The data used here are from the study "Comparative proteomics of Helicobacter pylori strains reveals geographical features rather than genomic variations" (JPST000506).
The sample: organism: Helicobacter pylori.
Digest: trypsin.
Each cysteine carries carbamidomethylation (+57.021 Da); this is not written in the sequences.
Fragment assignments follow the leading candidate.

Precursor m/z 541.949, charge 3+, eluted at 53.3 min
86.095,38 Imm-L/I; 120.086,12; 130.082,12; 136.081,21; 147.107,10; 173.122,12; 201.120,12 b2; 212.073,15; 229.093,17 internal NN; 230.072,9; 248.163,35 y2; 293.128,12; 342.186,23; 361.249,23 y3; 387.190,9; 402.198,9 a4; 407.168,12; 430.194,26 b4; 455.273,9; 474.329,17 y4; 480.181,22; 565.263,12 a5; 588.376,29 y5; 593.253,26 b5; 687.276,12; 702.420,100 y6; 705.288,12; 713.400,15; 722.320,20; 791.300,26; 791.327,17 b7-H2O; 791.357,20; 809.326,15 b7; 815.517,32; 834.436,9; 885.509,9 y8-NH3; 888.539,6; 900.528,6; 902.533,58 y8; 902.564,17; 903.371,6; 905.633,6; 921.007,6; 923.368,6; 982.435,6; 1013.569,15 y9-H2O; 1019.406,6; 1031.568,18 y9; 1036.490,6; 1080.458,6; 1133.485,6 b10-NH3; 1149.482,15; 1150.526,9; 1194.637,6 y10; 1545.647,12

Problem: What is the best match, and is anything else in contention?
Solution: LSDNYESLNNLLTK
Chance of being right: 0.99